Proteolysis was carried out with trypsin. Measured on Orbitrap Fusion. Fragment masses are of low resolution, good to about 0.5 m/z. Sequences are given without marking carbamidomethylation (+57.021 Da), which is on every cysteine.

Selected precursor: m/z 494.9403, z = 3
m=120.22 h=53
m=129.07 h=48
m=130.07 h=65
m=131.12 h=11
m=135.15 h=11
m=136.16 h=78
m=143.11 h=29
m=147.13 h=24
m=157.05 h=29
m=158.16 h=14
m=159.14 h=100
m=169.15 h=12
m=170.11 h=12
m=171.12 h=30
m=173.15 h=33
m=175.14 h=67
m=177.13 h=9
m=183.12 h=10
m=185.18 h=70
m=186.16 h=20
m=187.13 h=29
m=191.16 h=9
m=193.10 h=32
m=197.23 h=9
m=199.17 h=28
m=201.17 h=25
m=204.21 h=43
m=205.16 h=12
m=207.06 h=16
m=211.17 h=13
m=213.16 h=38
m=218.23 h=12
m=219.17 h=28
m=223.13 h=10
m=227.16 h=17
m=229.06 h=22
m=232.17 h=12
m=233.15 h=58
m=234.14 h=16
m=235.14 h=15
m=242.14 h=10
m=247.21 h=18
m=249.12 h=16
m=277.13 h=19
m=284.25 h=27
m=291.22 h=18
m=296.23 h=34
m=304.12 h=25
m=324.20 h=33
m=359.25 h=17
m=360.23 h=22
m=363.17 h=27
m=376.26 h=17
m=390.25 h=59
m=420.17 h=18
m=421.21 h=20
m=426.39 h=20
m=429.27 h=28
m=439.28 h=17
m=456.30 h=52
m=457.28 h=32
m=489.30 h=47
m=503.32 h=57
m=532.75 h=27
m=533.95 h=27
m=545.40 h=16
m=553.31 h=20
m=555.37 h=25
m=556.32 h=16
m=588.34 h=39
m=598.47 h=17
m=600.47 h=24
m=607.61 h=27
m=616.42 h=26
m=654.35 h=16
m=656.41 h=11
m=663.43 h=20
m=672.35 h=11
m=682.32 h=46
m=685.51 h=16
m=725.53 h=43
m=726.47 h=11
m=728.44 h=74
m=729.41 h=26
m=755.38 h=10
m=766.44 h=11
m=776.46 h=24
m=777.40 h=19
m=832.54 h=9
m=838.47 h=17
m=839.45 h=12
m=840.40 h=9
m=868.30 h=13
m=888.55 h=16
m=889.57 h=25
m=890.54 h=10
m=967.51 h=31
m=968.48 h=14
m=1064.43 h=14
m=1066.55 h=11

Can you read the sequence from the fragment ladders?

The uncharged mass of the precursor at m/z 494.9403 (3+) is 1481.799 Da.

In the y series, reading runs from the C-terminus and begins at water plus a proton (19.018):
y1 175.14: +156.12 = R
y2 232.17: +57.03 = G
y3 360.23: +128.06 = K/Q
y4 489.30: +129.07 = E
y5 588.34: +99.04 = V
y6 725.53: +137.19 = H
y7 838.47: +112.94 = L/I
y8 967.51: +129.04 = E
y9 1066.55: +99.04 = V
Going from the last y ion to the whole peptide (MH+): 416.26 = an open gap

From these steps alone: [416.26]VELHVE(K/Q)GR. Mass does not tell L from I, so L stands for either.

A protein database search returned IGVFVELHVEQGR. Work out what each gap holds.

The gap of 416.26 is IGVF, calculated 416.242.
The peptide's calculated mass is 1481.799 Da.

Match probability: 0.99
Labelled peaks: imm(F) = 120.22 | a2 = 143.11 | b2 = 171.12 | y1 = 175.14 | y2 = 232.17 | y3 = 360.23 | y6 2+ = 363.17 | y4 = 489.30 | y5 = 588.34 | y10 2+ = 607.61 | y12 2+ = 685.51 | y6 = 725.53 | y6 isotope = 726.47 | y7 = 838.47 | y7 isotope = 839.45 | y8 = 967.51 | y8 isotope = 968.48 | y9 = 1066.55